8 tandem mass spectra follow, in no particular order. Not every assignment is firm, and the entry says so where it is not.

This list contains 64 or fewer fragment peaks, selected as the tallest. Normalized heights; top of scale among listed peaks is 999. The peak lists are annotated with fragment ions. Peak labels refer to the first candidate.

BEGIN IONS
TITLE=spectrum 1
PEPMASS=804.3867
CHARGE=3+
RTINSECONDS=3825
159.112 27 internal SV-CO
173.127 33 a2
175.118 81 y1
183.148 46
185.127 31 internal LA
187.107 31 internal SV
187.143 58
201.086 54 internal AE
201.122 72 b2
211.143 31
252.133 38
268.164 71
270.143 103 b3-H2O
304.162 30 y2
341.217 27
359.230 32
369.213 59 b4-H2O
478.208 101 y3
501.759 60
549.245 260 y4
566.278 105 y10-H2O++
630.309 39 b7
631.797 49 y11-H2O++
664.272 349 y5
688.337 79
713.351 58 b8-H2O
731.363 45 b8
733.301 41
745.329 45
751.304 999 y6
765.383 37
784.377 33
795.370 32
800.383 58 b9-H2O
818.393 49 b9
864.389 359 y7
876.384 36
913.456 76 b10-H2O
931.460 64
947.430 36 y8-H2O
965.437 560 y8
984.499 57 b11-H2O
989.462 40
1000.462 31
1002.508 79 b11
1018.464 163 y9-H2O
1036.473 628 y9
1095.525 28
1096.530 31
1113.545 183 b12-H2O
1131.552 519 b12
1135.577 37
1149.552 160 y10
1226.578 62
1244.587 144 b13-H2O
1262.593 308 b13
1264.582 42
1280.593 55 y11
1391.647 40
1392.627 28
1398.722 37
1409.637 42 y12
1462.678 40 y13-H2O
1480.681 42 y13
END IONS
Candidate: LSSVGGETSLAEMIATLSDAC(pam)ER, probable
Mods: propionamide on C21 | Precursor mass error: +1.1 ppm | Bond coverage: 17 of 22 | From protein: Kinase D-interacting substrate of 220 kDa (KIDINS220, Q9ULH0)

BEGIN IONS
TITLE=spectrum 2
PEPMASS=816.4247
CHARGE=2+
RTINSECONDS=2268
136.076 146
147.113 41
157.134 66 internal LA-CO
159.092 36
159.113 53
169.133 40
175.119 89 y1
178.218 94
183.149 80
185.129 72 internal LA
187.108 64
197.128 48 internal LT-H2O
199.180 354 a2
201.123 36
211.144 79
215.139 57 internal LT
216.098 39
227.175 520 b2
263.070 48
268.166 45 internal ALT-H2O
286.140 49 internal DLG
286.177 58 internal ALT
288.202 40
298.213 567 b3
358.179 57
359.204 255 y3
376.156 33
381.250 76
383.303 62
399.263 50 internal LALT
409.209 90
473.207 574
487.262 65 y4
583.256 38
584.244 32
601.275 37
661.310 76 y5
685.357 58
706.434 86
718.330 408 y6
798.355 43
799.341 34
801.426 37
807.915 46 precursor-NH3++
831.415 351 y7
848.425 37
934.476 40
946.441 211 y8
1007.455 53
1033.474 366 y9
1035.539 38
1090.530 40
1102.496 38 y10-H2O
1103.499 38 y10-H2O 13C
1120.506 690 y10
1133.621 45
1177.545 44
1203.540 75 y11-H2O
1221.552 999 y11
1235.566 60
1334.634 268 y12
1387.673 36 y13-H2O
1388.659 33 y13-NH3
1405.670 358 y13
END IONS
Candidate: LLALTSSDLGC(pam)QPSR, probable
Mods: propionamide on C11 | Precursor mass error: -0.0 ppm | Bond coverage: 12 of 14 | From protein: Transmembrane protein 192 (TMEM192, Q8IY95)

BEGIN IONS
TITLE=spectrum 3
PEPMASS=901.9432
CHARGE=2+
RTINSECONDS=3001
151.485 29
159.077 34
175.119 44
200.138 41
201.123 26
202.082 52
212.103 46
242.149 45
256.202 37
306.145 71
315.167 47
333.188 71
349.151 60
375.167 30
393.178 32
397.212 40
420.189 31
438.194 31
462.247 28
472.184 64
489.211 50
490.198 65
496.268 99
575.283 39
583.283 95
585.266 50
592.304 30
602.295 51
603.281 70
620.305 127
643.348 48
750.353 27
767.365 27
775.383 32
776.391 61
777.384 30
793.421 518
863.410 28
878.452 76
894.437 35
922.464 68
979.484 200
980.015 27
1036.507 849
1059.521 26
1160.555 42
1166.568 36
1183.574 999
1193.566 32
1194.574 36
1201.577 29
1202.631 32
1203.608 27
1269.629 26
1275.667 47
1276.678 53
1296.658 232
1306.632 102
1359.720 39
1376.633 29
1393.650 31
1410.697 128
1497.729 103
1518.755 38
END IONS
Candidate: no confident match

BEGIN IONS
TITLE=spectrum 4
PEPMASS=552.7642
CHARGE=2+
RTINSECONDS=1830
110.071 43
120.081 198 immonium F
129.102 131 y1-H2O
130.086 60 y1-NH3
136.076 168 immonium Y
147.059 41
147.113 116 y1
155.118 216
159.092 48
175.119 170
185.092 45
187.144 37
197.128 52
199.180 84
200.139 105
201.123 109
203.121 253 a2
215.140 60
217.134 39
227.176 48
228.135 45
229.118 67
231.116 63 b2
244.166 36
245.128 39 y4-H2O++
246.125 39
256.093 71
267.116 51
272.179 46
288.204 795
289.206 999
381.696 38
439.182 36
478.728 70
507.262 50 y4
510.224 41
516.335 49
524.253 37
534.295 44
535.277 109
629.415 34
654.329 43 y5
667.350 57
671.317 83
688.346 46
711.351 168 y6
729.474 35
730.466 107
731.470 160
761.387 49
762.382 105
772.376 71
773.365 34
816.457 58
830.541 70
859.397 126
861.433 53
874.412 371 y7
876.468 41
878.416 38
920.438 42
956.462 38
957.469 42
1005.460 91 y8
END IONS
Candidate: VMYGFC(pam)SVK, favoured

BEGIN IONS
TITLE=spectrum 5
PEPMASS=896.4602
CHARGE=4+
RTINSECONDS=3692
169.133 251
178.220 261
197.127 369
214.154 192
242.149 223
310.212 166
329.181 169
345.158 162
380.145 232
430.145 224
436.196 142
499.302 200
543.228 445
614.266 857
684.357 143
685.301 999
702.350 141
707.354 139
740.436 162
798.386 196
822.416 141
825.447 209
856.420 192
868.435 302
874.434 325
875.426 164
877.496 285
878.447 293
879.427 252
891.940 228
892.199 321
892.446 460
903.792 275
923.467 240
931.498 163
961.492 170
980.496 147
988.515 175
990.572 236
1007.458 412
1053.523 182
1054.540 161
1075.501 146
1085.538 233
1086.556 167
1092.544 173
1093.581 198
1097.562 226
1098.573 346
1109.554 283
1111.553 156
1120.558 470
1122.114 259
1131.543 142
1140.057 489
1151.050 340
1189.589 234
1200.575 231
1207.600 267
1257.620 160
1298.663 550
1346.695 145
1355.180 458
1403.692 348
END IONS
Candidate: none found

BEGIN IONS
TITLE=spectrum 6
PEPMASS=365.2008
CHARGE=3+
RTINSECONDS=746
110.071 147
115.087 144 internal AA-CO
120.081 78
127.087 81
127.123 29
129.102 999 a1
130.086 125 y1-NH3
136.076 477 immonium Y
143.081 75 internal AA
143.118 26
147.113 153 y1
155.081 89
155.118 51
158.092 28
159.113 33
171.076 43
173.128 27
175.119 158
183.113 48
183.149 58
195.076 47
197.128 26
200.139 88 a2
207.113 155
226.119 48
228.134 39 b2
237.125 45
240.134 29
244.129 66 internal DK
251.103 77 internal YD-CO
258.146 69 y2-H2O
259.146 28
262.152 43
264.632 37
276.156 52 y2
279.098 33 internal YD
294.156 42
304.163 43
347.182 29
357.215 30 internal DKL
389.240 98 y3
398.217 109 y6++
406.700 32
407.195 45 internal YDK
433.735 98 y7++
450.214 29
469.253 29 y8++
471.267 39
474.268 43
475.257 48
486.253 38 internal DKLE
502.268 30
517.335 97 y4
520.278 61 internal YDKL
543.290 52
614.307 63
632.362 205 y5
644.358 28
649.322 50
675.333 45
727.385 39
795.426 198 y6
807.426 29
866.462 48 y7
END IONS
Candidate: (cam)-VAAYDKLEK, probable
Mods: carbamidomethylation on the N-terminus | Precursor mass error: -0.9 ppm | Bond coverage: 8 of 8 | From protein: Myosin-9 (MYH9, P35579)

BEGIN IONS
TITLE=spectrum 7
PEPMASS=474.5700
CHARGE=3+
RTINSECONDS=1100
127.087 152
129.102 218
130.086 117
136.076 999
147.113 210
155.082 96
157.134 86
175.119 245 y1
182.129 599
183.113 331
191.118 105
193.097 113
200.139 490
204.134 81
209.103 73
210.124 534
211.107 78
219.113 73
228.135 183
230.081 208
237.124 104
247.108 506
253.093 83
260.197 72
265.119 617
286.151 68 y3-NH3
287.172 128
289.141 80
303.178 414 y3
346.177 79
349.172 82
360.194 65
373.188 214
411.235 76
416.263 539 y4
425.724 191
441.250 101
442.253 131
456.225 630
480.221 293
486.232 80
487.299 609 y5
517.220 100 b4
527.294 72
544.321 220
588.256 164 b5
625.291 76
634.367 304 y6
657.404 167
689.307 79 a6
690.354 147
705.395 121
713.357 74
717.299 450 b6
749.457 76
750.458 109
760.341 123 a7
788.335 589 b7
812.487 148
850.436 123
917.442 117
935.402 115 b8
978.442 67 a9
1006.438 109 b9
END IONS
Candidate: (carb)-MRGEAEAFAIGAR, uncertain

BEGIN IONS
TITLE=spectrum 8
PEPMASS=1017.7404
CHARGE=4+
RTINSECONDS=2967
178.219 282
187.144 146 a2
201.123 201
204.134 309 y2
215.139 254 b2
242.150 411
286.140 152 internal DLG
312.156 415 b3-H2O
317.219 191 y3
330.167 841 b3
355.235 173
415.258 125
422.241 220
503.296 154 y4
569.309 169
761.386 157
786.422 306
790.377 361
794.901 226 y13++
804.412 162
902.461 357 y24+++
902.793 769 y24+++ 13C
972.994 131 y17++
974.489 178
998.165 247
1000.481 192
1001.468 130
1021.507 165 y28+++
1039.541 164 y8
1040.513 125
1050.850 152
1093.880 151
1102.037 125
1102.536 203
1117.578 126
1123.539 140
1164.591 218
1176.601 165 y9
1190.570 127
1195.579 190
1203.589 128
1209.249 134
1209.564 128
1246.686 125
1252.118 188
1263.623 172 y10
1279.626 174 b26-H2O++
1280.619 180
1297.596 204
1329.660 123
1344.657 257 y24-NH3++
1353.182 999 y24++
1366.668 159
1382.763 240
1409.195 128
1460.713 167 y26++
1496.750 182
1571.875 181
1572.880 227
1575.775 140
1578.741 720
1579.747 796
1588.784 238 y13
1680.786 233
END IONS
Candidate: LTDLGDSSESAASQPPTPRPDSPATPDLSHNQFFWLGK isolated at M+1, uncertain or LTDLGDSSESAASQ(deam)PPTPRPDSPATPDLSHNQFFWLGK, outside chance
Deamidation and a 13C precursor both add about 1 Da.
From protein: Phospholipase D2 (PLD2, O14939)

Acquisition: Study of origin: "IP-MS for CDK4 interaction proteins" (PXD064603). Organism(s): Homo sapiens. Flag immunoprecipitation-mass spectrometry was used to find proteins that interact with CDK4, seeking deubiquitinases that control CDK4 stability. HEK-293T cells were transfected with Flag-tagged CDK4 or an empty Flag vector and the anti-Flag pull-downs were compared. Conditions of this sample: strain: HEK-293T; material: cells; genotype: Flag empty vector; treatment: anti-Flag immunoprecipitation; time: 48 h after transfection; extract: Flag M2-agarose pull-down, SDS-PAGE. The proteins underwent trypsin digestion. Fragmentation: HCD; instrument: Orbitrap Fusion Lumos.